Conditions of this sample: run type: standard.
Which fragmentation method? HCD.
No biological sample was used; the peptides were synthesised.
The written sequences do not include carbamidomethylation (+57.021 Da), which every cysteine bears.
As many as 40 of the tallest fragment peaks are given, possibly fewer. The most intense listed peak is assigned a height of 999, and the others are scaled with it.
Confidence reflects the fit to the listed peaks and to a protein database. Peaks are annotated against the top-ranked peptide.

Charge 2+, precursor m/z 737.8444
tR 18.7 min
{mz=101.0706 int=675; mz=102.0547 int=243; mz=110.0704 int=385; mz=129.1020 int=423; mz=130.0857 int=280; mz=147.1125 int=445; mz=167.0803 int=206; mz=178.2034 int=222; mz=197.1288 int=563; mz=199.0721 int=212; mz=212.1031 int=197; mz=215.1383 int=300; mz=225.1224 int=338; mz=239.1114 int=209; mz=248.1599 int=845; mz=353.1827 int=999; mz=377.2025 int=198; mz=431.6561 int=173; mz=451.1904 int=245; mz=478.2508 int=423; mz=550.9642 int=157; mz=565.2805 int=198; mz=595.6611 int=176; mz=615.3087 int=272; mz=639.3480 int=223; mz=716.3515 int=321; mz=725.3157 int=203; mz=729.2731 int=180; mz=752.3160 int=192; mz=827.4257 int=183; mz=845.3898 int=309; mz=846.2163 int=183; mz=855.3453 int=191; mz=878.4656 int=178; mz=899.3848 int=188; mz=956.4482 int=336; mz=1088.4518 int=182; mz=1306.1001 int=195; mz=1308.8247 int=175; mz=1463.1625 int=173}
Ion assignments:
| m/z | ion |
|---|---|
| 147.1125 | y1 +K |
| 248.1599 | y2 +T |
| 377.2025 | y3 +E |
| 478.2508 | y4 +T |
| 615.3087 | y5 +H |
| 716.3515 | y6 +T |
| 129.1020 | y1-H2O |
| 130.0857 | y1-NH3 |
| 225.1224 | b2-H2O |
| 353.1827 | b3-H2O |
| 102.0547 | a1 |
| 215.1383 | a2 |
| 239.1114 | internal TH |
| 101.0706 | imm(Q) |
| 110.0704 | imm(H) |
Best match: ELQMQETHTETK - 99%
PTMs: none
Formula: C60H99N17O24S
Theoretical neutral mass: 1473.6770 Da
Error: -1.8 ppm
Matched intensity: 54%
Bonds covered: 6 of 11
Precursor neutral mass: 1473.674 Da
Stretches of unproven order: E1-E6